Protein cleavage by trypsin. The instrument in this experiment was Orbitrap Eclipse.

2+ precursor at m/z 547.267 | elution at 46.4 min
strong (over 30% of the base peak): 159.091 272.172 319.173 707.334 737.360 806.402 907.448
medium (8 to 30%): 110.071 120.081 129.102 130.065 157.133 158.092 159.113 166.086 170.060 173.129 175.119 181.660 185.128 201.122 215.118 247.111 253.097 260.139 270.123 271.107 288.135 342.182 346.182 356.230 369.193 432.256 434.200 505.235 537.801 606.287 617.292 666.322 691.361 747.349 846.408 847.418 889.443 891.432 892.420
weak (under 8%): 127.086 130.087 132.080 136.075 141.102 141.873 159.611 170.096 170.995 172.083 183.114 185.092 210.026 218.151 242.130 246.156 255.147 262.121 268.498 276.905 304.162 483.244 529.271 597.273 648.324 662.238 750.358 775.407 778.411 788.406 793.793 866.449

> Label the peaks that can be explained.
175.12	y1+ +R
319.17	y3+ +GS
434.20	y4+ +D
505.24	y5+ +A
606.29	y6+ +T
707.33	y7+ +T
806.40	y8+ +V
907.45	y9+ +T
288.14	b2+ +WT
158.09	y1-NH3+
889.44	y9-H2O+
270.12	b2-H2O+
369.19	b3-H2O+
260.14	a2+
173.13	int. TV-CO
183.11	int. TV-H2O
201.12	int. TV
159.09	Imm-W

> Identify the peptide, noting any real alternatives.
WTVTTADGSR
Assignment confidence: 99%